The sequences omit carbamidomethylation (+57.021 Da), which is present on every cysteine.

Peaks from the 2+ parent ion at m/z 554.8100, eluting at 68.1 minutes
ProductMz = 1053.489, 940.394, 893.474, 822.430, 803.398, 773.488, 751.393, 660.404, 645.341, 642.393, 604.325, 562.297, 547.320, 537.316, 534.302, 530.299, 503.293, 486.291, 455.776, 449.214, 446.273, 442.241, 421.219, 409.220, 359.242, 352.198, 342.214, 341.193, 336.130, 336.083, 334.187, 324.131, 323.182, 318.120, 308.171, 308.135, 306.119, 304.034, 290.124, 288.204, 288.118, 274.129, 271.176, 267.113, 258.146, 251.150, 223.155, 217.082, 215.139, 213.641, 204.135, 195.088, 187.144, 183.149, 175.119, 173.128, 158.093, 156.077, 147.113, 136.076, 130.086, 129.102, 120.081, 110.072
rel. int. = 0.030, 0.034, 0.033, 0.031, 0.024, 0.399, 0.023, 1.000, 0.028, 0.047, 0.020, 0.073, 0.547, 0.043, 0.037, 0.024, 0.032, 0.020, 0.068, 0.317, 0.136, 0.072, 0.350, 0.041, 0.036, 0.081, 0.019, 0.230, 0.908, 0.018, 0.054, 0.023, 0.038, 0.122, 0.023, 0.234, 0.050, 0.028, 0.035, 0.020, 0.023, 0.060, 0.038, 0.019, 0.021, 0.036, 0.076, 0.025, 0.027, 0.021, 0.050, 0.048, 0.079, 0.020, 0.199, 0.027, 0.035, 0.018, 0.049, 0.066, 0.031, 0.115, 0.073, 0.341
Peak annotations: immonium H at 110.072, y(1)-17 at 158.093, y(1) at 175.119, internal IT-28 at 187.144, internal IT at 215.139, internal HI-28 at 223.155, internal HI at 251.150, y(2)-17 at 271.176, y(2) at 288.204, a(3) at 308.135, b(3)-18 at 318.120, b(3) at 336.130, y(3)-17 at 342.214, y(3) at 359.242, a(4) at 421.219, y(4) at 446.273, b(4) at 449.214, y(8)(2+) at 455.776, y(5)-17 at 530.299, a(5) at 534.302, y(5) at 547.320, b(5) at 562.297, y(6)-18 at 642.393, b(6)-18 at 645.341, y(6) at 660.404, y(7) at 773.488, b(8)-18 at 803.398
Match: (-17.03)-QSHIITSALR (0.99)
Elemental formula: C48H81N15O15
Theoretical neutral mass: 1107.6037 Da
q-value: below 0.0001
Stretches of unproven order: Q1-S2

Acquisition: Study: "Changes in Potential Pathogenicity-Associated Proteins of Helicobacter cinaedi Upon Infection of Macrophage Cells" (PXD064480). The sample comes from Helicobacter cinaedi CCUG 18818 = ATCC BAA-847. Conditions of this sample: strain: ATCC BAA-847. The enzyme used for digestion was trypsin. Data acquired on Q Exactive HF.